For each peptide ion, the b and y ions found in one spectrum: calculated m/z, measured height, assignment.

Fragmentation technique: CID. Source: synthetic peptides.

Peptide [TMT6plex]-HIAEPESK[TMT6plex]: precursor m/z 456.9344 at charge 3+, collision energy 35
345.205 = 100 y4²⁺;
680.393 = 47 b4;
340.700 = 24 b4²⁺;
463.308 = 17 y2;
689.403 = 12 y4;
551.350 = 11 b3;
376.276 = 7 y1;
445.245 = 7 y6²⁺;
389.226 = 6 b5²⁺;
592.350 = 6 y3;
276.179 = 5 b3²⁺;
367.229 = 4 b1;
480.313 = 4 b2;
497.264 = 4 b7²⁺;
240.660 = 2 b2²⁺;
409.727 = 2 y5²⁺;
296.679 = 1 y3²⁺

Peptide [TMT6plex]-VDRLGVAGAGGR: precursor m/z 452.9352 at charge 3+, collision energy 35
600.367 = 100 b3;
591.843 = 99 b11²⁺;
488.258 = 73 y6;
563.333 = 63 b10²⁺;
417.220 = 50 y5;
444.266 = 40 b2;
300.687 = 31 b3²⁺;
534.822 = 28 b9²⁺;
644.347 = 23 y8;
499.303 = 22 b8²⁺;
757.432 = 21 y9;
435.274 = 14 b6²⁺;
457.270 = 13 y10²⁺;
470.793 = 13 b7²⁺;
385.740 = 12 b5²⁺;
587.326 = 11 y7;
175.119 = 10 y1;
289.162 = 10 y3;
360.199 = 10 y4;
514.783 = 10 y11²⁺;
329.239 = 7 b1;
244.632 = 2 y6²⁺;
357.229 = 2 b4²⁺;
180.603 = 1 y4²⁺;
869.541 = 1 b6

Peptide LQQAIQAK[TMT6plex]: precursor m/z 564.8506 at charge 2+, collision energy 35
575.371 = 100 y3;
554.330 = 78 b5;
376.276 = 71 y1;
447.313 = 68 y2;
444.279 = 44 y6²⁺;
753.425 = 37 b7;
759.493 = 36 y5;
682.388 = 35 b6;
688.456 = 34 y4;
887.551 = 31 y6;
441.246 = 30 b4;
508.309 = 20 y7²⁺;
370.208 = 15 b3;
242.150 = 14 b2;
344.731 = 5 y4²⁺;
380.250 = 1 y5²⁺

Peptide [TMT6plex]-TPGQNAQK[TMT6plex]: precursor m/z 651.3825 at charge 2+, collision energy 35
971.547 = 100 y7;
331.218 = 37 b1;
486.277 = 28 y7²⁺;
376.276 = 12 y1;
504.334 = 9 y2;
689.414 = 8 y4;
926.489 = 8 b7;
575.371 = 7 y3;
613.351 = 5 b4;
727.394 = 4 b5;
798.431 = 4 b6;
874.494 = 4 y6;
817.473 = 3 y5;
485.292 = 2 b3

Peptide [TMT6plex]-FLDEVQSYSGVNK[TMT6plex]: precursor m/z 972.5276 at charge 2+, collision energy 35
605.350 = 100 b3;
1339.706 = 66 y10;
734.392 = 56 b4;
733.441 = 40 y5;
833.461 = 37 b5;
490.319 = 35 y2;
1111.594 = 34 y8;
1454.732 = 33 y11;
983.536 = 30 y7;
1210.663 = 26 y9;
896.504 = 24 y6;
646.409 = 21 y4;
1211.615 = 19 b8;
961.519 = 18 b6;
377.239 = 17 b1;
1568.779 = 16 b12;
1048.551 = 15 b7;
1567.817 = 14 y12;
376.276 = 12 y1;
1298.647 = 11 b9;
1355.668 = 6 b10;
589.387 = 5 y3

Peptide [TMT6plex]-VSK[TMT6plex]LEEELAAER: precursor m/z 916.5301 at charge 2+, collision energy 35
886.613 = 100 b4;
729.434 = 68 b9²⁺;
1273.740 = 68 b7;
829.474 = 66 b11²⁺;
1015.655 = 66 b5;
1657.941 = 64 b11;
559.320 = 60 y5;
817.405 = 59 y7;
1503.822 = 58 y11;
1144.698 = 56 b6;
688.362 = 55 y6;
693.916 = 49 b8²⁺;
752.414 = 44 y11²⁺;
764.953 = 44 b10²⁺;
637.374 = 37 b7²⁺;
1059.532 = 37 y9;
1457.862 = 26 b9;
1386.824 = 25 b8;
773.529 = 23 b3;
946.448 = 20 y8;
1528.899 = 17 b10;
572.853 = 13 b6²⁺;
329.239 = 11 b1;
708.898 = 11 y10²⁺;
1416.790 = 11 y10;
446.236 = 9 y4;
375.199 = 6 y3;
473.727 = 6 y8²⁺;
416.271 = 5 b2;
304.162 = 2 y2;
530.269 = 2 y9²⁺

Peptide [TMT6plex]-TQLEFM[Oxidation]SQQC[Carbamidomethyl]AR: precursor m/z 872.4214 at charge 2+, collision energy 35
701.403 = 100 b4;
1043.440 = 53 y8;
848.472 = 49 b5;
749.336 = 44 y6;
459.276 = 32 b2;
572.361 = 32 b3;
1172.482 = 29 y9;
1285.566 = 26 y10;
1413.625 = 21 y11;
995.507 = 18 b6;
896.371 = 16 y7;
331.218 = 15 b1;
1210.598 = 14 b8;
1569.724 = 14 b11;
1338.656 = 12 b9;
534.245 = 11 y4;
662.304 = 11 y5;
1082.539 = 10 b7;
406.187 = 8 y3;
643.287 = 7 y10²⁺;
1498.687 = 7 b10;
707.316 = 3 y11²⁺;
375.172 = 1 y6²⁺;
522.224 = 1 y8²⁺

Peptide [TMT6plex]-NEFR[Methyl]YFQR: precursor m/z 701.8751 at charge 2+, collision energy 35
473.256 = 100 b2;
1228.631 = 65 b7;
614.819 = 57 b7²⁺;
930.494 = 52 y6;
465.751 = 42 y6²⁺;
613.309 = 38 y4;
344.213 = 23 b1;
620.324 = 21 b3;
790.441 = 16 b4;
550.790 = 14 b6²⁺;
1100.573 = 14 b6;
450.246 = 11 y3;
530.272 = 11 y7²⁺;
303.178 = 9 y2;
477.256 = 6 b5²⁺;
783.426 = 5 y5;
1059.537 = 4 y7;
395.724 = 3 b4²⁺;
953.504 = 3 b5

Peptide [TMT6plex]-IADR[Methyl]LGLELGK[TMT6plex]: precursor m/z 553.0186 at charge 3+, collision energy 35
564.869 = 100 y8²⁺;
433.297 = 73 y2;
529.318 = 72 b3;
546.381 = 47 y3;
657.901 = 27 y10²⁺;
675.424 = 22 y4;
350.221 = 18 b4²⁺;
435.274 = 15 b6²⁺;
491.816 = 13 b7²⁺;
343.254 = 12 b1;
612.879 = 12 b9²⁺;
376.276 = 11 y1;
556.337 = 10 b8²⁺;
845.529 = 9 y6;
414.291 = 8 b2;
958.613 = 7 y7;
622.382 = 6 y9²⁺;
641.390 = 6 b10²⁺;
788.508 = 6 y5;
406.763 = 5 b5²⁺;
1111.667 = 3 b8;
188.642 = 2 y1²⁺;
273.694 = 2 y3²⁺;
394.758 = 2 y5²⁺;
217.152 = 1 y2²⁺

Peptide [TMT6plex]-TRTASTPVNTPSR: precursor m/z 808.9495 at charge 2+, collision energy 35
770.416 = 100 y7;
1130.580 = 82 y11;
579.327 = 64 b9²⁺;
359.204 = 55 y3;
1258.695 = 55 b10;
721.894 = 45 b12²⁺;
1029.532 = 45 y10;
1442.780 = 45 b12;
1157.648 = 36 b9;
487.319 = 27 b2;
629.851 = 27 b10²⁺;
746.436 = 27 b5;
847.484 = 27 b6;
1043.605 = 27 b8;
331.218 = 18 b1;
460.251 = 18 y4;
643.844 = 18 y12²⁺;
871.463 = 18 y8;
958.495 = 18 y9;
472.772 = 9 b7²⁺;
522.306 = 9 b8²⁺;
574.294 = 9 y5;
659.404 = 9 b4

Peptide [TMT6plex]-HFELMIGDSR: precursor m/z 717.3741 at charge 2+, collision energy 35
1172.597 = 100 b8;
262.151 = 61 y2;
1067.519 = 27 y9;
643.340 = 23 b3;
791.408 = 22 y7;
887.465 = 21 b5;
1000.549 = 19 b6;
756.424 = 14 b4;
367.229 = 13 b1;
678.324 = 12 y6;
920.451 = 12 y8;
514.298 = 10 b2;
1057.570 = 5 b7;
339.666 = 4 y6²⁺;
547.283 = 4 y5;
586.802 = 4 b8²⁺;
630.318 = 4 b9²⁺;
1259.629 = 4 b9;
377.178 = 2 y3;
434.199 = 2 y4;
444.236 = 2 b5²⁺;
534.263 = 1 y9²⁺

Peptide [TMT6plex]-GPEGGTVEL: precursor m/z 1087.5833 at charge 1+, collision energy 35
956.489 = 100 b8;
827.446 = 47 b7;
728.378 = 44 b6;
513.287 = 27 b3;
801.399 = 13 y8;
570.308 = 11 b4;
627.330 = 11 b5

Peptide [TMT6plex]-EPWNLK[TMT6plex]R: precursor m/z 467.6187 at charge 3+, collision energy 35
521.822 = 100 y6²⁺;
613.869 = 69 b6²⁺;
359.213 = 53 b1;
456.266 = 18 b2;
175.119 = 15 y1;
756.388 = 13 b4;
642.345 = 9 b3;
869.472 = 5 b5;
323.234 = 3 y3²⁺;
380.256 = 3 y4²⁺;
473.295 = 3 y5²⁺;
266.692 = 1 y2²⁺;
532.377 = 1 y2;
759.504 = 1 y4

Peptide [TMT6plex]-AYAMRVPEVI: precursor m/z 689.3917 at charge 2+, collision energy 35
574.310 = 100 b8²⁺;
623.844 = 62 b9²⁺;
411.728 = 35 b5²⁺;
1077.576 = 21 y9;
666.348 = 15 b4;
301.207 = 13 b1;
535.308 = 13 b3;
457.266 = 12 y4;
461.263 = 12 b6²⁺;
914.513 = 12 y8;
464.271 = 9 b2;
921.518 = 9 b6;
822.449 = 8 b5;
843.476 = 7 y7;
556.334 = 6 y5;
509.789 = 5 b7²⁺;
1147.613 = 4 b8;
231.170 = 3 y2;
712.435 = 3 y6;
539.292 = 2 y9²⁺;
1246.682 = 1 b9